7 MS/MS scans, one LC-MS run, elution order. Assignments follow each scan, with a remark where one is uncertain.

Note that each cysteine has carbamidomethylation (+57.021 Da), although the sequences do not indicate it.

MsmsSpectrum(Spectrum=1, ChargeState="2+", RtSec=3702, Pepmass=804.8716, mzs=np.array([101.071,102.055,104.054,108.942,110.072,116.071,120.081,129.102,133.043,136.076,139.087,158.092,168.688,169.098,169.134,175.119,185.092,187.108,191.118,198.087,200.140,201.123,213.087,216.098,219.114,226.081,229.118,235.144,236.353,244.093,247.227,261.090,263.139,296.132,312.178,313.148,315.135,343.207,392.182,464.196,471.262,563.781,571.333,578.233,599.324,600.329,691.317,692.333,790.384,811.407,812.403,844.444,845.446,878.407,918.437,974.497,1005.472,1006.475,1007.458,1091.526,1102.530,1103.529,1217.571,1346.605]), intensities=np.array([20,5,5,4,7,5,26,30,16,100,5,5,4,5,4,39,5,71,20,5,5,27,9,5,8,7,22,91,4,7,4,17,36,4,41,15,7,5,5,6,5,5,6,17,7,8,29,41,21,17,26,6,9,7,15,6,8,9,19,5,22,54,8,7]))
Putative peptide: YVEN(deam)PSQVLNCER 0.98
Chemical formula: C67H105N19O25S
Error: +2.3 ppm
Protein: Nuclear pore complex protein Nup155 (NUP155, O75694)
Order taken from the database: Y1-V2, S6-Q7, C11-E12
Peak assignments:
101.071 immonium Q
102.055 immonium E
133.043 immonium C(cam)
136.076 immonium Y
158.092 y1-NH3
175.119 y1
235.144 a2
263.139 b2
313.148 int(PSQ)
392.182 b3
464.196 y3
578.233 y4
691.317 y5
790.384 y6
1005.472 y8
1006.475 y8 iso1
1102.530 y9
1217.571 y10
1346.605 y11

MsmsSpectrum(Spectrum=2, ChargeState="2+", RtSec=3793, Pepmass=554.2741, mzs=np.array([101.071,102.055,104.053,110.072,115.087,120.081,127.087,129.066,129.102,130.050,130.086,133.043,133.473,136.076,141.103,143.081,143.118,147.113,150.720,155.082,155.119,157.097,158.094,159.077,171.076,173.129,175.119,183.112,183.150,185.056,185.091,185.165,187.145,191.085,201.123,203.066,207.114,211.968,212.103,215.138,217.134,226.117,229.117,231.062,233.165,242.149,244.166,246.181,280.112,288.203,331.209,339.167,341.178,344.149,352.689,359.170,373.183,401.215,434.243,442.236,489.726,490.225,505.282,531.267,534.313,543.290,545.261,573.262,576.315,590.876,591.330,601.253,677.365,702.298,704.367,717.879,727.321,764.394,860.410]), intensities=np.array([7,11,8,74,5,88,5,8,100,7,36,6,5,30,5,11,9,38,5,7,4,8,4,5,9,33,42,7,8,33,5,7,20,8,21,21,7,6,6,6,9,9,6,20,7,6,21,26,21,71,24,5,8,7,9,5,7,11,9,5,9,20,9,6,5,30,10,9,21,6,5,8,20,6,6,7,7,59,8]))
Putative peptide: DDISTAAGMVK 0.90
Chemical formula: C45H78N12O18S
Error: +5.3 ppm
Protein: Cyclic GMP-AMP synthase (CGAS, Q8N884)
Order taken from the database: G8-M9
Peak assignments:
104.053 immonium M
129.102 y1-H2O
130.086 y1-NH3
147.113 y1
203.066 a2
231.062 b2
246.181 y2
344.149 b3
434.243 y4
505.282 y5
545.261 parent-H2O(2+)
576.315 y6
677.365 y7
764.394 y8

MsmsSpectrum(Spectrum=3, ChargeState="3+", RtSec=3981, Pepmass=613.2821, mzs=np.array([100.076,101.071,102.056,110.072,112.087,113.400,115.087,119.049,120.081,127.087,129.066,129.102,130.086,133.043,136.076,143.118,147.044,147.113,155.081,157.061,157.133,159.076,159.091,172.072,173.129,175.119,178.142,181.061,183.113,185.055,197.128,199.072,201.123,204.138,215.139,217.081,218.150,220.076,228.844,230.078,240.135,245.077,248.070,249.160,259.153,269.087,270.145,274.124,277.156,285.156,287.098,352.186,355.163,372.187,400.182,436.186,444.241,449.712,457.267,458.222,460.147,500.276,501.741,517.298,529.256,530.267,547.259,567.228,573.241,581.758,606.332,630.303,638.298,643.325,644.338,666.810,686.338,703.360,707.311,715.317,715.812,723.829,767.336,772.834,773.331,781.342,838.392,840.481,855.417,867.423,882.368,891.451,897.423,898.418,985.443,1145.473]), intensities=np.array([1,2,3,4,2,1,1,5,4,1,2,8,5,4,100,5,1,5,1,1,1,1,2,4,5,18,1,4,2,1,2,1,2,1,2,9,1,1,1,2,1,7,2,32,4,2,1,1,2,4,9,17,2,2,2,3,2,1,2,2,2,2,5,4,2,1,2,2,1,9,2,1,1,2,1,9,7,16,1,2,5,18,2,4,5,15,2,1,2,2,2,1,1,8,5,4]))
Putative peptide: YLDNGLCSPDGEWRR 0.99
Chemical formula: C78H116N24O26S
Error: +1.7 ppm
Protein: Alpha-L-iduronidase (IDUA, P35475)
Order taken from the database: Y1-L2, P9-D10, G11-E12, W13-R14
Peak assignments:
102.056 immonium E
112.087 immonium R-NH3
133.043 immonium C(cam)
136.076 immonium Y
159.091 immonium W
172.072 int(NG)
175.119 y1
220.076 int(CS-CO)
230.078 int(DN)
248.070 int(CS)
249.160 a2
259.153 y3(2+)
274.124 int(LC)
277.156 b2
285.156 int(NGL)
287.098 int(DNG)
352.186 y5(2+)
400.182 int(LDNG)
449.712 y7-NH3(2+)
458.222 y7(2+)
460.147 int(CSPD)
500.276 y3-NH3
501.741 y8(2+)
517.298 y3
573.241 y9-NH3(2+)
581.758 y9(2+)
638.298 y10(2+)
666.810 y11(2+)
686.338 y5-NH3
703.360 y5
715.317 y12-NH3(2+)
723.829 y12(2+)
772.834 y13-NH3(2+)
773.331 y13-NH3(2+) iso1
781.342 y13(2+)
897.423 y7-H2O
898.418 y7-NH3
985.443 y8-NH3
1145.473 y9-NH3

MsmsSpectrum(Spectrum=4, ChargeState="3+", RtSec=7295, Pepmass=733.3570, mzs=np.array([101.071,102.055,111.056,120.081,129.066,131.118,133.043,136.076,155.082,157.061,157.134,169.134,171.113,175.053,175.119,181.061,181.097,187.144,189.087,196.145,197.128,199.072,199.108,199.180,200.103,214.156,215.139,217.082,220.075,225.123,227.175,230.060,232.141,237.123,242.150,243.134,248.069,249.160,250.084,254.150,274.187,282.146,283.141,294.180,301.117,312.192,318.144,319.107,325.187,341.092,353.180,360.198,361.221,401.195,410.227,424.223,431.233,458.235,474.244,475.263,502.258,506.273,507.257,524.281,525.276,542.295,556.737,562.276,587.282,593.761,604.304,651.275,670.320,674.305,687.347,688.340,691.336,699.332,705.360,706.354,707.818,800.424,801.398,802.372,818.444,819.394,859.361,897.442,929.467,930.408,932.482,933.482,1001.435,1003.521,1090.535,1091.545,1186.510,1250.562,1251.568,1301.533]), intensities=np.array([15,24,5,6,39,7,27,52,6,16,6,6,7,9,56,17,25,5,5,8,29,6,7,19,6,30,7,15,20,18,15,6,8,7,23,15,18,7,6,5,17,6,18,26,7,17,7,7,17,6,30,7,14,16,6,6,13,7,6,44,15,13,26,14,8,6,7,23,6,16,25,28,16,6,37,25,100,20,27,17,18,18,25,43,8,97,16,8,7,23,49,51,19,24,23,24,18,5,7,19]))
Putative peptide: QIGAATYIECSALQSENSVR via the M+1 peak 0.90
Chemical formula: C91H149N27O34S
Protein: Rho-related GTP-binding protein RhoE (RND3, P61587)
Order taken from the database: Q1-I2, G3-T6
Peak assignments:
101.071 a1
102.055 immonium E
129.066 int(GA)
133.043 immonium C(cam)
136.076 immonium Y
171.113 int(IG)
175.119 y1
189.087 int(SE-CO)
199.072 int(SE-H2O)
200.103 int(GAA)
214.156 a2
215.139 int(IE-CO)
217.082 int(SE)
220.075 int(CS-CO)
225.123 b2-NH3
230.060 int(CS-H2O)
242.150 b2
243.134 int(IE)
248.069 int(CS)
274.187 y2
282.146 b3-NH3
319.107 int(CSA)
353.180 b4-NH3
361.221 y3
401.195 y7-H2O(2+)
424.223 b5-NH3
458.235 y4-NH3
475.263 y4
502.258 y9(2+)
524.281 b6-H2O
525.276 b6-NH3
542.295 b6
587.282 y5-NH3
604.304 y5
674.305 y6-NH3
687.347 b7-H2O
688.340 b7-NH3
691.336 y6
705.360 b7
800.424 b8-H2O
801.398 y7-H2O
802.372 y7-NH3
818.444 b8
819.394 y7
929.467 b9-H2O
932.482 y8
933.482 y8 iso1
1003.521 y9
1090.535 y10
1091.545 y10 iso1
1250.562 y11
1251.568 y11 iso1

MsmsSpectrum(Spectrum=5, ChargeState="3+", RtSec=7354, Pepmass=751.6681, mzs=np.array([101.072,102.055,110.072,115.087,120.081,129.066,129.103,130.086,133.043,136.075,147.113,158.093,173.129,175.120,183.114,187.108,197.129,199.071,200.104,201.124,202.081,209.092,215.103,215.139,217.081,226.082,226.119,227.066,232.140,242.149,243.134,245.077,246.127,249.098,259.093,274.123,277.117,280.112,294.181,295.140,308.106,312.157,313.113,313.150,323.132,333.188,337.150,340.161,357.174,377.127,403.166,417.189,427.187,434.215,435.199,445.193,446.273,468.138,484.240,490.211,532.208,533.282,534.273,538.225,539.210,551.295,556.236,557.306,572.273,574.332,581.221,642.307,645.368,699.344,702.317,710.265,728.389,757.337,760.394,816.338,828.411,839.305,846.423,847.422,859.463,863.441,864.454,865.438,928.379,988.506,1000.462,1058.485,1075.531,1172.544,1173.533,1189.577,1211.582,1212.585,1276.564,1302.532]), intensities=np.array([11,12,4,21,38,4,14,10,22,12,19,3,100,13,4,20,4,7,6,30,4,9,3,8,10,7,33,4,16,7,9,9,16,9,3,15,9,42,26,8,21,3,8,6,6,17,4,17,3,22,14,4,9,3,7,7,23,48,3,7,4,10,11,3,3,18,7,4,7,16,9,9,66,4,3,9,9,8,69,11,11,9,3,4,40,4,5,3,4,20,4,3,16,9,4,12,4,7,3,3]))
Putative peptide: CFCLEEPQNSEVDAQLTGR 0.99
Chemical formula: C92H145N27O35S2
Error: -0.6 ppm
Protein: Collagen alpha-1(XVI) chain (COL16A1, Q07092)
Order taken from the database: C1-F2, P7-Q8
Peak assignments:
101.072 immonium Q
102.055 immonium E
120.081 immonium F
133.043 a1
158.093 y1-NH3
175.120 y1
187.108 int(VD-CO)
197.129 int(LT-H2O)
199.071 int(SE-H2O)
200.104 int(AQ)
202.081 int(NS)
215.103 int(VD)
215.139 int(LT)
217.081 int(SE)
226.119 int(PQ)
232.140 y2
242.149 int(QL)
243.134 int(LE)
246.127 int(CL-CO)
259.093 int(EE)
274.123 int(CL)
280.112 a2
308.106 b2
333.188 y3
340.161 int(PQN)
403.166 int(CLE)
446.273 y4
468.138 b3
532.208 int(CLEE)
556.236 int(PQNSE)
557.306 y5-NH3
574.332 y5
581.221 b4
645.368 y6
710.265 b5
760.394 y7
839.305 b6
859.463 y8
988.506 y9
1075.531 y10
1172.544 y11-NH3
1189.577 y11
Apparently also in the isolation window: QHSVVPSQIFELEDGTSSYK (3+, m/z 751.03): y1 147.113, y4 484.240, b5 551.295, y6 642.307, y7 757.337, b8 863.441

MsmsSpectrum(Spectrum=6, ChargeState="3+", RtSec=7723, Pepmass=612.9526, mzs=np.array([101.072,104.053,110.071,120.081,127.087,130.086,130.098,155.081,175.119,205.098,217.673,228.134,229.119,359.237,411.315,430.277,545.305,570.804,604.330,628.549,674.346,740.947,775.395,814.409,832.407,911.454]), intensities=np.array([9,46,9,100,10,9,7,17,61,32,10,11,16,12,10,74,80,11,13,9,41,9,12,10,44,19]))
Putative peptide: FGMLDATDGPGTEDAALR 0.90
Chemical formula: C77H121N21O29S
Error: -0.0 ppm
Protein: Myosin phosphatase Rho-interacting protein (MPRIP, Q6WCQ1)
Order taken from the database: F1-G2, M3-P10, A16-L17
Peak assignments:
104.053 immonium M
120.081 immonium F
127.087 int(GP-CO)
155.081 int(GP)
175.119 y1
205.098 b2
229.119 int(LD)
359.237 y3
430.277 y4
545.305 y5
674.346 y6
775.395 y7
814.409 y8-H2O
832.407 y8
911.454 y9-H2O

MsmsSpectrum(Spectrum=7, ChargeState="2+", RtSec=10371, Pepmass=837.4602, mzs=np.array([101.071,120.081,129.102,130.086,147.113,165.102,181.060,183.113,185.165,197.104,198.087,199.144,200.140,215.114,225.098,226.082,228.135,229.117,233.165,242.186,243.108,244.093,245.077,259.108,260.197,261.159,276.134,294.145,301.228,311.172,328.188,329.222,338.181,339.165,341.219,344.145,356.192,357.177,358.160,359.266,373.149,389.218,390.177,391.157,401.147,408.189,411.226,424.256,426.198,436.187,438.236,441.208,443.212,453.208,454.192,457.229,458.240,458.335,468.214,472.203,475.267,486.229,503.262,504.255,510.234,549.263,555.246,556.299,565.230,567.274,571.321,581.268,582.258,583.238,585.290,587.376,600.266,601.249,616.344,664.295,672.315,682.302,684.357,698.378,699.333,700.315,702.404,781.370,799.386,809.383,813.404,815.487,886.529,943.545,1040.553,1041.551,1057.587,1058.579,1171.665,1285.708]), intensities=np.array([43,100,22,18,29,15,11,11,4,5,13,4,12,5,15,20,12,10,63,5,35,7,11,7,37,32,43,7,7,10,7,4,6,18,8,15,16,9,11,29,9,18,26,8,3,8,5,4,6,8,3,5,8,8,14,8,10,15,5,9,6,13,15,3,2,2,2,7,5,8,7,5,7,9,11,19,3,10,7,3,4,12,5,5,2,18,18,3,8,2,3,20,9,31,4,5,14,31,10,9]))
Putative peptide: IFQNLDGALDEVVLK 0.45; or IFQNLN(deam)GALDEVVLK 0.45
Peak assignments (top candidate):
101.071 immonium Q
120.081 immonium F
129.102 y1-H2O
130.086 y1-NH3
147.113 y1
199.144 int(VV)
200.140 int(NL-CO)
215.114 int(QN-CO)
228.135 int(NL)
229.117 int(LD)
233.165 a2
242.186 y2-H2O
243.108 int(QN)
244.093 int(DGA)
245.077 int(DE)
260.197 y2
261.159 b2
276.134 int(FQ)
328.188 int(EVV)
344.145 int(DEV)
356.192 int(QNL)
357.177 int(LDGA)
358.160 int(LDE)
359.266 y3
389.218 b3
390.177 int(FQN)
443.212 int(DEVV)
457.229 int(LDEV)
458.335 y4
475.267 a4
486.229 b4-NH3
503.262 b4
587.376 y5
616.344 b5
698.378 y13-H2O(2+)
702.404 y6
815.487 y7
886.529 y8
943.545 y9
1040.553 y10-H2O
1041.551 y10-NH3
1058.579 y10
1171.665 y11
1285.708 y12

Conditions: The analysed material came from Homo sapiens. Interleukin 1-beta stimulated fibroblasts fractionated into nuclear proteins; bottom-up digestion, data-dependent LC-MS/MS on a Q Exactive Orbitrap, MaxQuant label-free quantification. Recorded for this sample: material: fibroblast cells; treatment: interleukin 1-beta; extract: nuclear protein fraction; method: data-dependent LC-MS/MS, Q Exactive, label-free. Proteolysis was carried out with trypsin. Spectra were acquired by HCD fragmentation.